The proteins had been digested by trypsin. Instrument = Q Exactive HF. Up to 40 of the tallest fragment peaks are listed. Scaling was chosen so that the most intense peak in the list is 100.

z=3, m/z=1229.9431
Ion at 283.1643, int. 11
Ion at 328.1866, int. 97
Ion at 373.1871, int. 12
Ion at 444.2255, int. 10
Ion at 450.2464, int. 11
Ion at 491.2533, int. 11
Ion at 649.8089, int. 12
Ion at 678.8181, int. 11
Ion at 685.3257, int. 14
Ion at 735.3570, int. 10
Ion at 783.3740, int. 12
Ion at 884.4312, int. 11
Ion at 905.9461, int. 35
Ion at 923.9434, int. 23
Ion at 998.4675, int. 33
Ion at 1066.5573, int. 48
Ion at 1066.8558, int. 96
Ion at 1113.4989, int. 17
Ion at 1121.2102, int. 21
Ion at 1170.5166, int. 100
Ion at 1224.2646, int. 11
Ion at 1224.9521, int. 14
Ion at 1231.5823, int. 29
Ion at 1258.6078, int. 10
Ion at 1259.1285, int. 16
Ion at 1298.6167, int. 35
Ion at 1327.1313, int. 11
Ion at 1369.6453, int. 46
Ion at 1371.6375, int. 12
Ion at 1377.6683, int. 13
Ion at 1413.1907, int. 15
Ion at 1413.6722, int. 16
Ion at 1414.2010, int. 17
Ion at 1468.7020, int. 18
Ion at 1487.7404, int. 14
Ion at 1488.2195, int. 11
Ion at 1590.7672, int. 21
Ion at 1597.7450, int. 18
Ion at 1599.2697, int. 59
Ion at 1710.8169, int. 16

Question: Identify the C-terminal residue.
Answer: Arginine [R].

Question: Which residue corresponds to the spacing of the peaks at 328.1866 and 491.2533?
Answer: The interval measures 163.0667 and matches tyrosine (Y), residue mass 163.0633.

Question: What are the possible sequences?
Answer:
- DVLYPQFATHNAYTAATILEVAKGDNTGFEFQR - 0.99

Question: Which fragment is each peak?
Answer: 328.1866 -> b3+; 373.1871 -> internal-PQF; 444.2255 -> internal-PQFA; 450.2464 -> y3+; 491.2533 -> b4+; 649.8089 -> y11++; 685.3257 -> y12++; 783.3740 -> y6+; 884.4312 -> y7+; 923.9434 -> b17-H2O++; 998.4675 -> y8+; 1113.4989 -> y9+; 1170.5166 -> y10+; 1224.2646 -> p-NH3+++; 1258.6078 -> y23++; 1298.6167 -> y11+; 1327.1313 -> y24++; 1369.6453 -> y12+; 1377.6683 -> y25++; 1413.1907 -> y26++; 1468.7020 -> y13+; 1590.7672 -> y29-NH3++; 1597.7450 -> y14+; 1599.2697 -> y29++; 1710.8169 -> y15+

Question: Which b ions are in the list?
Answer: b3 and b4.